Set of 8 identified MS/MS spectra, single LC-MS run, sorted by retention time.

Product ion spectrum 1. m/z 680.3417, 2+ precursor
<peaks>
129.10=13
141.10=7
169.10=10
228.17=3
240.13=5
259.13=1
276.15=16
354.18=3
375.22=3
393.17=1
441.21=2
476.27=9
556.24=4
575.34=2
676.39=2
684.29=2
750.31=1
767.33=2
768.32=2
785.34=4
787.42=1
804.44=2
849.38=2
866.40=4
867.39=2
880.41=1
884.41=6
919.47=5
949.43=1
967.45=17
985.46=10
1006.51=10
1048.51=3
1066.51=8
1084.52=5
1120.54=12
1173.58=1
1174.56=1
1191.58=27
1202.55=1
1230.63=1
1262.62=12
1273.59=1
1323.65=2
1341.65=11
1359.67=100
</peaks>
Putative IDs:
1) PAANSDQTVTVKE [high]
Annotation: a2 at 141.10 | b2 at 169.10 | int(VK) at 228.17 | b3 at 240.13 | y2-NH3 at 259.13 | y2 at 276.15 | b4 at 354.18 | y3 at 375.22 | b5 at 441.21 | y4 at 476.27 | b6 at 556.24 | y5 at 575.34 | y6 at 676.39 | b7 at 684.29 | b8-H2O at 767.33 | b8 at 785.34 | y7-NH3 at 787.42 | y7 at 804.44 | b9-H2O at 866.40 | b9-NH3 at 867.39 | b9 at 884.41 | y8 at 919.47 | b10-H2O at 967.45 | b10 at 985.46 | y9 at 1006.51 | b11-H2O at 1066.51 | b11 at 1084.52 | y10 at 1120.54 | y11-NH3 at 1174.56 | y11 at 1191.58 | y12 at 1262.62 | p at 1359.67

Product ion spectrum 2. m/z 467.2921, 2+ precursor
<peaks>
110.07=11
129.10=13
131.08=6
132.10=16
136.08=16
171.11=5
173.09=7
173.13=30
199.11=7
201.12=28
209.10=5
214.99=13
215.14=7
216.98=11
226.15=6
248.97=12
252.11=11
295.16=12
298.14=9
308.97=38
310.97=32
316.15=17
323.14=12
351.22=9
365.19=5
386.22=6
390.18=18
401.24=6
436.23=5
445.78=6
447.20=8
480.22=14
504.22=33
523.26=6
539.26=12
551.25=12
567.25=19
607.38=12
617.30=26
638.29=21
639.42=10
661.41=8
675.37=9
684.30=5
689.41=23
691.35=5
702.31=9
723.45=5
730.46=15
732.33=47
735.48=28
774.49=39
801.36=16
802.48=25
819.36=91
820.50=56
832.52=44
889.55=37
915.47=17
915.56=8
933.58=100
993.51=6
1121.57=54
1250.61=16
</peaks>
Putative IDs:
1) TPKAKIYL [fairly high]
Annotation: y1 at 132.10 | immonium Y at 136.08 | a2 at 171.11 | b2 at 199.11 | y2 at 295.16 | y5 at 607.38 | b6 at 639.42 | y6 at 735.48 | a7 at 774.49 | b7 at 802.48 | y7 at 832.52 | p at 933.58

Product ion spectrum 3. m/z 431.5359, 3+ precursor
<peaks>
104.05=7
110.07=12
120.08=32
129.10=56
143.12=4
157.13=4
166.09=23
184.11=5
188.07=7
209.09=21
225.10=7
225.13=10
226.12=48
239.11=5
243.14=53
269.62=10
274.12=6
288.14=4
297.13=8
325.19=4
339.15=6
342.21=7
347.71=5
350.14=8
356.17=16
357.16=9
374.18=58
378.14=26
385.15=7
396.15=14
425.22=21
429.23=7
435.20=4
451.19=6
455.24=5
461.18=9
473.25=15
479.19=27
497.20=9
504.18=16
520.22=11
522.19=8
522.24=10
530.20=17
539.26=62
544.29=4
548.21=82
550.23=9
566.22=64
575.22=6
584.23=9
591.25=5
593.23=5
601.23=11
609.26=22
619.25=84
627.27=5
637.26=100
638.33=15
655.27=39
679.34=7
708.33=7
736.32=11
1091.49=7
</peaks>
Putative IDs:
1) EEHTSAVNKMF [high]
Annotation: immonium M at 104.05 | immonium H at 110.07 | immonium F at 120.08 | y1 at 166.09 | int(HT) at 239.11 | int(NK) at 243.14 | y2 at 297.13 | int(VNK) at 342.21 | int(NKM) at 374.18 | b3-H2O at 378.14 | b3 at 396.15 | y3 at 425.22 | int(VNKM) at 473.25 | b4-H2O at 479.19 | b4 at 497.20 | y4-NH3 at 522.24 | y4 at 539.26 | b5-H2O at 566.22 | b5 at 584.23 | a6 at 627.27 | b6-H2O at 637.26 | y5 at 638.33 | b6 at 655.27 | b7-H2O at 736.32

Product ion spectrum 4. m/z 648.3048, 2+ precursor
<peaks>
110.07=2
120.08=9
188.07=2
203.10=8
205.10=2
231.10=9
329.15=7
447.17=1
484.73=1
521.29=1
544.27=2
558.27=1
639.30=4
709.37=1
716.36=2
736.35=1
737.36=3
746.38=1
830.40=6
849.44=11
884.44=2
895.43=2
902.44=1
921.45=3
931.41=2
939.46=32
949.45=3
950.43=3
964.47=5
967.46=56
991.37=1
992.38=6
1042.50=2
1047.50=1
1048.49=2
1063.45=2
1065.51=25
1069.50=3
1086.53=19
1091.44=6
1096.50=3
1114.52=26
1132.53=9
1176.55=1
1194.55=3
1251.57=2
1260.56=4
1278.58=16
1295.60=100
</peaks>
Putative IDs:
1) TETDLRNHFY [high]
Annotation: immonium H at 110.07 | immonium F at 120.08 | a2 at 203.10 | b2 at 231.10 | y2 at 329.15 | b4 at 447.17 | int(LRNH) at 521.29 | p-H2O++ at 639.30 | b6 at 716.36 | y5 at 736.35 | b7 at 830.40 | y6 at 849.44 | a8 at 939.46 | b8-H2O at 949.45 | b8-NH3 at 950.43 | y7 at 964.47 | b8 at 967.46 | y8-H2O at 1047.50 | y8-NH3 at 1048.49 | y8 at 1065.51 | a9 at 1086.53 | b9 at 1114.52 | y9-H2O at 1176.55 | y9 at 1194.55 | p at 1295.60

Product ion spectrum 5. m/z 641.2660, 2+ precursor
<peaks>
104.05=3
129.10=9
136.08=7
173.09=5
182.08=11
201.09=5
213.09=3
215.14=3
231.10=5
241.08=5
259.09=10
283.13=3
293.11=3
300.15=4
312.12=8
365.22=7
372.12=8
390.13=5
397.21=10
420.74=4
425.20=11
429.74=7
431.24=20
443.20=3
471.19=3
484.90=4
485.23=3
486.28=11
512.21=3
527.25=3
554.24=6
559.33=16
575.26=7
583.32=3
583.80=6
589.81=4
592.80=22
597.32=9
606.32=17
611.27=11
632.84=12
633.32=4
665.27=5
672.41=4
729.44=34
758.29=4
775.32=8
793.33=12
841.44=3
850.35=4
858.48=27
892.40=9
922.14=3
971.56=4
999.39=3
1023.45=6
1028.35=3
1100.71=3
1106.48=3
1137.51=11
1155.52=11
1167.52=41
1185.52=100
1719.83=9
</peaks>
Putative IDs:
1) EEMVQNHMTY [high]
Annotation: immonium M at 104.05 | immonium Y at 136.08 | y1 at 182.08 | a2 at 231.10 | b2-H2O at 241.08 | b2 at 259.09 | y2 at 283.13 | b3-H2O at 372.12 | b3 at 390.13 | b4-H2O at 471.19 | y5 at 665.27 | y6-H2O at 775.32 | y6 at 793.33 | b7-H2O at 850.35 | y7 at 892.40 | b8 at 999.39

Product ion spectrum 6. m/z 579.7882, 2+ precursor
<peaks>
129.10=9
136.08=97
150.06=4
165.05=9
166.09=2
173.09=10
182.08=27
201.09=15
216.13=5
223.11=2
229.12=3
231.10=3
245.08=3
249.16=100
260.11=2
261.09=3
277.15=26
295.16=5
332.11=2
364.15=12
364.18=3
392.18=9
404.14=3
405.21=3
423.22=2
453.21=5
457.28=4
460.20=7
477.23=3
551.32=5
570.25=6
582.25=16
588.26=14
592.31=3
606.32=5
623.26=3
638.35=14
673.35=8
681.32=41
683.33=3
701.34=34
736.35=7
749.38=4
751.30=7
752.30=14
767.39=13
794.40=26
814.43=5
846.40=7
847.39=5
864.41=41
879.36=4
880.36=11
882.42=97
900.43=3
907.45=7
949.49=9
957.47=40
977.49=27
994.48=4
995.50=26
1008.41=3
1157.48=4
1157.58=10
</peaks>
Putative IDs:
1) YLDESKQLY [high]
Annotation: immonium Y at 136.08 | y1 at 182.08 | int(SK) at 216.13 | int(LD) at 229.12 | int(DE) at 245.08 | a2 at 249.16 | b2 at 277.15 | y2 at 295.16 | int(DES) at 332.11 | a3 at 364.18 | b3 at 392.18 | y3-H2O at 405.21 | y3 at 423.22 | int(SKQL) at 457.28 | int(DESK) at 460.20 | y4 at 551.32 | y5 at 638.35 | b6 at 736.35 | y6-H2O at 749.38 | y6 at 767.39 | b7-H2O at 846.40 | b7-NH3 at 847.39 | b7 at 864.41 | y7 at 882.42 | a8 at 949.49 | b8 at 977.49 | y8 at 995.50

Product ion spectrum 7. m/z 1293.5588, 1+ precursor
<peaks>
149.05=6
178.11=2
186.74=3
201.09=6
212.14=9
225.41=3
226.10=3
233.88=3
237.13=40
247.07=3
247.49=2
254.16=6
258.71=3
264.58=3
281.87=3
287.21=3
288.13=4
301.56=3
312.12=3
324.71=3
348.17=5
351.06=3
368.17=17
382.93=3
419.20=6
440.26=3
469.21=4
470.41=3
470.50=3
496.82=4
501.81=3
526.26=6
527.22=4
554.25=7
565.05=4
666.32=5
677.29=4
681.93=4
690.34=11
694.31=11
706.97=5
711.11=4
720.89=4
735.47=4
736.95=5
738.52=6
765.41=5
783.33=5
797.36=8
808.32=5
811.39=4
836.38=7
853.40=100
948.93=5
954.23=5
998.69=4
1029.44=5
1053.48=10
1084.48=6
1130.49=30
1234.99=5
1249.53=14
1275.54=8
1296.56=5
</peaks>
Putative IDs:
1) (pyro)-QEAEPRMWTY [high]
Annotation: b3 at 312.12 | y3 at 469.21 | a6 at 666.32 | b6-NH3 at 677.29 | b6 at 694.31 | b7-NH3 at 808.32 | y6-NH3 at 836.38 | y6 at 853.40 | y8 at 1053.48 | p-H2O at 1275.54

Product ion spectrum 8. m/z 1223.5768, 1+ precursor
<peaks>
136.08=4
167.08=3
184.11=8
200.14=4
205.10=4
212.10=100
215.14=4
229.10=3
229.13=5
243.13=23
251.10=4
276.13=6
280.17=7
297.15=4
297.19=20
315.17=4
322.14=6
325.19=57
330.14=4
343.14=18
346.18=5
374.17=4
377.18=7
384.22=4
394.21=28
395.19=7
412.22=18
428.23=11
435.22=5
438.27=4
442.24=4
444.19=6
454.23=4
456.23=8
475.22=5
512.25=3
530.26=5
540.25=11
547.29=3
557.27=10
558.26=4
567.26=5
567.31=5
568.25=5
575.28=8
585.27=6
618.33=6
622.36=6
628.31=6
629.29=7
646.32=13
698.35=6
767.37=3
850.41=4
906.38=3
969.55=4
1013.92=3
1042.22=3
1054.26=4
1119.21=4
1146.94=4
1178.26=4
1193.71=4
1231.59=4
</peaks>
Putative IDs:
1) IEMPNISYAW [fairly high]
Annotation: immonium Y at 136.08 | y1 at 205.10 | a2 at 215.14 | b2 at 243.13 | y2 at 276.13 | a3 at 346.18 | b3 at 374.17 | a5 at 557.27 | b5-H2O at 567.26 | b5-NH3 at 568.25 | b5 at 585.27 | b6 at 698.35 | b7-H2O at 767.37 | y7 at 850.41

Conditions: The sample material stems from Homo sapiens. Sample details: strain: C8166; material: T cell line cells; treatment: HIV-1 IIIB infection; extract: HLA class I-bound peptides (W6/32 immunoprecipitation). No protease was used to prepare these peptides. Note that the instrument was Orbitrap Fusion Lumos.